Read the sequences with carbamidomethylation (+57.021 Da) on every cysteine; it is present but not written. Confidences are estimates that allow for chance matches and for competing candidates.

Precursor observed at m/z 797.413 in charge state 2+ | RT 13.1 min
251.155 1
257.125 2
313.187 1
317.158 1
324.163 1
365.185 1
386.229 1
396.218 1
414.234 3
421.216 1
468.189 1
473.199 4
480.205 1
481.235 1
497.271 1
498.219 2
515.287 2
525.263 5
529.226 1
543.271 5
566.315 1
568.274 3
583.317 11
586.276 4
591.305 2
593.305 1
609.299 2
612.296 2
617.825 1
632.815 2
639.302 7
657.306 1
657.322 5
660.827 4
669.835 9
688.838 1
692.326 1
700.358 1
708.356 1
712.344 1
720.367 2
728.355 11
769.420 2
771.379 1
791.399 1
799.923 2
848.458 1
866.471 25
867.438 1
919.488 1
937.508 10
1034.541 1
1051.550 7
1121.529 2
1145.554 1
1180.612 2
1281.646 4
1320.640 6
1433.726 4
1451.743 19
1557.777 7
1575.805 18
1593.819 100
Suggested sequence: AALGTENAPSVHLDAK
Match probability: 0.99
Modifications: none
Elemental formula: C68H112N20O24
Calculated mass: 1592.8158 Da
Neutral mass: 1592.811 Da
Assignments: 583.32 -> y5+, 769.42 -> y7+, 866.47 -> y8+, 937.51 -> y9+, 1051.55 -> y10+, 1281.65 -> y12+, 669.84 -> y13++, 1451.74 -> y14+, 313.19 -> b4+, 414.23 -> b5+, 543.27 -> b6+, 657.32 -> b7+, 728.36 -> b8+, 688.84 -> b14++, 848.46 -> y8-H2O+, 919.49 -> y9-H2O+, 632.82 -> y12-NH3++, 1320.64 -> y13-H2O+, 660.83 -> y13-H2O++, 1433.73 -> y14-H2O+, 396.22 -> b5-H2O+, 525.26 -> b6-H2O+, 639.30 -> b7-H2O+, 700.36 -> a8+, 1593.82 -> precursor+, 324.16 -> int. SVH, 421.22 -> int. PSVH

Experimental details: Source organism: Akkermansia muciniphila ATCC BAA-835. Cleavage enzyme: trypsin. Source instrument: timsTOF Pro.